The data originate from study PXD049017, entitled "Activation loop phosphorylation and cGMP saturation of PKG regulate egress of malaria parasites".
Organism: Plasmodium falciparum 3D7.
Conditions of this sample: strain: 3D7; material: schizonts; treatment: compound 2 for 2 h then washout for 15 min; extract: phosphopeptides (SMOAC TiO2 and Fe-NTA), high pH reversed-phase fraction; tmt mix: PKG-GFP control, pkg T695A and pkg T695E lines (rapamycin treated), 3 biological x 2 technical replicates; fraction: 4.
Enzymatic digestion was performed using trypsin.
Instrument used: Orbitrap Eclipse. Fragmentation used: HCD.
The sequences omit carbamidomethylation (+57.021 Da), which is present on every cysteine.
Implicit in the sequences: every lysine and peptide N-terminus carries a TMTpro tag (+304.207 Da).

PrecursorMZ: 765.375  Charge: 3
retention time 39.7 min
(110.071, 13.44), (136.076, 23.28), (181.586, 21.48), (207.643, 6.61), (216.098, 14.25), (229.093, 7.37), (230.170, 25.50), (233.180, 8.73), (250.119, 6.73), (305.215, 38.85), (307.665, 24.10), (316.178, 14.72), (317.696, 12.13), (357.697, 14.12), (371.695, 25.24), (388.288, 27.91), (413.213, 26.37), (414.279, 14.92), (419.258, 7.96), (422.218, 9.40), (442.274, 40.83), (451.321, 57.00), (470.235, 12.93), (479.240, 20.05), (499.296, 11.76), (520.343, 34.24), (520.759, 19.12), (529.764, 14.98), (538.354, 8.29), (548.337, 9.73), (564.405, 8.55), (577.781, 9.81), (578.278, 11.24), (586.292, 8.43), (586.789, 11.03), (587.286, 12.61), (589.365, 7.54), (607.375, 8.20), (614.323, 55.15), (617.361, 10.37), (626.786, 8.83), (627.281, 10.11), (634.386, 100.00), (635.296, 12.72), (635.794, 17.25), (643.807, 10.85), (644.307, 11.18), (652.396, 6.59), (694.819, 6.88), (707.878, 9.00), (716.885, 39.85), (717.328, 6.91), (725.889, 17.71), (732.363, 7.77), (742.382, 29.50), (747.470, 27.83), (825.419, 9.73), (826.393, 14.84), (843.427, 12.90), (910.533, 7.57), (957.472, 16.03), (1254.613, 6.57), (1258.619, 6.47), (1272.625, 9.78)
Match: HGDQTNTNNYINS(ph)K
Estimated confidence: near certain, 99%
Matched intensity: 70%; Cleavages seen: 11 of 13; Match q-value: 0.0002; Protein: Potassium channel domain-containing protein (PF3D7_1436100, Q8ILA3); Taxon: Plasmodium falciparum; Measured neutral mass: 2293.103 Da; Order not shown by the fragments: Y10-I11, N12-S13
Fragment annotation:
110.071 → Imm-H
136.076 → Imm-Y
216.098 → TN internal
229.093 → NN internal
305.215 → tag ion
307.665 → b3++
317.696 → y3-H3PO4++
371.695 → b4++
413.213 → b5-H2O++
414.279 → a1
422.218 → b5++
442.274 → b1
451.321 → y1
470.235 → b6-H2O++
479.240 → b6++
499.296 → b2
520.343 → y2-H3PO4
520.759 → b7-H2O++
529.764 → b7++
577.781 → b8-H2O++
578.278 → b8-NH3++
586.789 → b8++
587.286 → b8++ 13C
614.323 → b3
634.386 → y3-H3PO4
635.296 → b9-NH3++
635.794 → b9-NH3++ 13C
643.807 → b9++
644.307 → b9++ 13C
732.363 → y3
742.382 → b4
747.470 → y4-H3PO4
825.419 → b5-H2O
843.427 → b5
910.533 → y5-H3PO4
957.472 → b6